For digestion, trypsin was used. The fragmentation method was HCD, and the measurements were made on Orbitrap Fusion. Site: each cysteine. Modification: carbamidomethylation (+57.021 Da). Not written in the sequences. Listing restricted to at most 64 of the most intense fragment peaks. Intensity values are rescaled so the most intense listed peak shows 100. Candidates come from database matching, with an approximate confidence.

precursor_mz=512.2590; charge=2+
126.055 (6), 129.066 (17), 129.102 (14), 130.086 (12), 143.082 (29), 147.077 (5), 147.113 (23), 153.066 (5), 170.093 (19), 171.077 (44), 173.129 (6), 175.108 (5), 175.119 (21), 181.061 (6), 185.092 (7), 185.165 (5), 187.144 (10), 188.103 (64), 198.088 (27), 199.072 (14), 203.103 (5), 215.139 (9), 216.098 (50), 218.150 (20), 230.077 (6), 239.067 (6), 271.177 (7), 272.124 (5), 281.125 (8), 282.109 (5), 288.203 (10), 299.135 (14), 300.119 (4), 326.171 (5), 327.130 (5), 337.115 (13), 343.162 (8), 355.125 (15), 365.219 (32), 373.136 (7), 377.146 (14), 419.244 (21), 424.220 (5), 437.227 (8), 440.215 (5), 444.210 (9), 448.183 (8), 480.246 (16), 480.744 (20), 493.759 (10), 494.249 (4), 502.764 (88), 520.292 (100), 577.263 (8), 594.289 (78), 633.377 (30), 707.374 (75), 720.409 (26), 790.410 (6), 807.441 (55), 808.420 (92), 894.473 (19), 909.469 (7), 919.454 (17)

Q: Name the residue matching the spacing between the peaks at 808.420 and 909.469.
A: Peak-to-peak difference 101.049; matches threonine (T), residue mass 101.048.

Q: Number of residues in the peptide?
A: It contains 9 residues.

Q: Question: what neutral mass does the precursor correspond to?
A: The value is 1022.503 Da, the product of (m/z − 1.00728) and 2.

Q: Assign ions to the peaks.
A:
mz,ion
147.11,y1
218.15,y2
365.22,y3
480.25,y4
594.29,y5
707.37,y6
808.42,y7
909.47,y8
216.10,b2
129.10,y1-H2O
130.09,y1-NH3
577.26,y5-NH3
790.41,y7-H2O
198.09,b2-H2O
199.07,b2-NH3
299.14,b3-H2O
300.12,b3-NH3
188.10,a2
175.11,TT-CO internal
185.09,TT-H2O internal
187.14,TI-CO internal
203.10,TT internal
215.14,TI internal
230.08,ND internal
343.16,IND internal
377.15,NDF internal
444.21,TIND internal
448.18,NDFA internal

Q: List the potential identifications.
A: NTTINDFAK
ID confidence: very strong

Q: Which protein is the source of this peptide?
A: Phosphoribosylformylglycinamidine synthase subunit PurL (purL, A0AA86AMW5, Sulfurospirillum multivorans), residues 391 to 399.

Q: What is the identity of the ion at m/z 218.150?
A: m/z 218.150 corresponds to y2, i.e. the last 2 residues (AK), charge 1+.

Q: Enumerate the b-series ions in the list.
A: b2.